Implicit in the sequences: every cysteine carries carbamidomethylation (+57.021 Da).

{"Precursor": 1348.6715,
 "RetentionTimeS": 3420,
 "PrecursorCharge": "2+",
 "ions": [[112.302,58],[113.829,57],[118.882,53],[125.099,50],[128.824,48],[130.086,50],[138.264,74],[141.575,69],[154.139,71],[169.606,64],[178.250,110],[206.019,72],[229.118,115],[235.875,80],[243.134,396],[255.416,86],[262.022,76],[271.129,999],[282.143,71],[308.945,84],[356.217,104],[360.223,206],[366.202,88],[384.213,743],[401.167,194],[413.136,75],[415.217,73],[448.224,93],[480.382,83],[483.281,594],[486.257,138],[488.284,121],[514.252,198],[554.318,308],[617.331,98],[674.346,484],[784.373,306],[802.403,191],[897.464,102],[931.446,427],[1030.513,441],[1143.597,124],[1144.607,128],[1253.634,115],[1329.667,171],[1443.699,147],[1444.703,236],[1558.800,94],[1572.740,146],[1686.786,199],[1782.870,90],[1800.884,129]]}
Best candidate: (ac)-DIIVADDIINENGEIVEQGEQGGVK
Chance of being right: 0.85
Modifications: acetylation on the N-terminus
Molecular formula: C114H186N30O45
Theoretical neutral mass: 2695.3188 Da
Mass error: +3.6 ppm
Intensity explained: 78%
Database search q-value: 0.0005
Taxon: Prevotella intermedia
Neutral mass: 2695.328 Da
Residues the ladder does not order: D1-I2, G13-E14, G22-K25
Ions assigned:
- 130.086: y1-NH3
- 229.118: int. DI
- 243.134: a2
- 271.129: b2
- 356.217: a3
- 360.223: y4
- 366.202: b3-H2O
- 384.213: b3
- 401.167: int. VADD
- 483.281: b4
- 488.284: y5
- 554.318: b5
- 617.331: y6
- 674.346: y7
- 784.373: b7
- 802.403: y8
- 897.464: b8
- 931.446: y9
- 1030.513: y10
- 1143.597: y11
- 1144.607: y11 isotope
- 1253.634: b11
- 1329.667: y13
- 1443.699: y14
- 1444.703: y14 isotope
- 1572.740: y15
- 1686.786: y16
- 1782.870: y17-NH3

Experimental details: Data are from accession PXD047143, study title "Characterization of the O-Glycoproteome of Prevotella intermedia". Origin (species): Prevotella intermedia ATCC 25611 = DSM 20706. Recorded for this sample: strain: ATCC 25611. The peptides result from digestion with trypsin. The data come from Orbitrap Fusion Lumos.